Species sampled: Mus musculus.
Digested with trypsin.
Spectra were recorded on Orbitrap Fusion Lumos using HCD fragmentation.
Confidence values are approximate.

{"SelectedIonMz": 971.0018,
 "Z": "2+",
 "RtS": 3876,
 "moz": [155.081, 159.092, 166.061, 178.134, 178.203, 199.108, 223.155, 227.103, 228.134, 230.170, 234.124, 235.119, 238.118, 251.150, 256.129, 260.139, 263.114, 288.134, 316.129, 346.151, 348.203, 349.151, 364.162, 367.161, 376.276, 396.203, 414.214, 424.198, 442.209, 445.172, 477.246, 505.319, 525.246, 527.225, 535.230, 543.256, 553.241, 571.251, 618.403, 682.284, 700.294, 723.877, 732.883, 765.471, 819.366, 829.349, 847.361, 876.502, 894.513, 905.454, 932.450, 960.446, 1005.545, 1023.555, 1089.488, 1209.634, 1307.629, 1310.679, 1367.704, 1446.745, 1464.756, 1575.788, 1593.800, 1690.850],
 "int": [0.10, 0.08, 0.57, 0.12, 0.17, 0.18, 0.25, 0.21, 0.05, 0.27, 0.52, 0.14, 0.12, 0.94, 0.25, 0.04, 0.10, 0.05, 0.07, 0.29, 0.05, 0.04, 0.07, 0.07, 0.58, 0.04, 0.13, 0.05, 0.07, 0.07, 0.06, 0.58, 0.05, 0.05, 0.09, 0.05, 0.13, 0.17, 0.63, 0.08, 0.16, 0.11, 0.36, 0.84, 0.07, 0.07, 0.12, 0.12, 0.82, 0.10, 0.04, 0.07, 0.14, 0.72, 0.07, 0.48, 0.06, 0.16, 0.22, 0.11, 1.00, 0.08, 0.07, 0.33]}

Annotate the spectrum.
1464.76,y10
251.15,b2
765.47,y4
894.51,y5
1023.56,y6
618.40,y3
505.32,y2
376.28,y1
1209.63,y7
732.88,y10²⁺
1690.85,y12
346.15,internal HPE-H2O
230.17,tag ion
223.16,a2
256.13,internal PGT
1367.70,y9
227.10,internal PE
199.11,internal PE-CO
571.25,internal PGTWE
700.29,internal PGTWEE
1310.68,y8
235.12,internal HP
1005.55,y6-H2O
238.12,internal PGT-H2O
876.50,y5-H2O
723.88,y10-H2O²⁺
1446.75,y10-H2O
905.45,y13-H2O²⁺
155.08,internal PG
159.09,immonium W
1575.79,y11-H2O
442.21,internal PGTW
364.16,internal HPE
316.13,internal WE
445.17,internal WEE
1593.80,y11
477.25,b4
288.13,internal TW
348.20,b3
260.14,internal TW-CO

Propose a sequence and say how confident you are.
IHPEPGTWEEFLEK[TMT6plex]
Match probability: 99%

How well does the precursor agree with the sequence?
The mass error is +0.4 ppm, as the calculated m/z is 971.0014.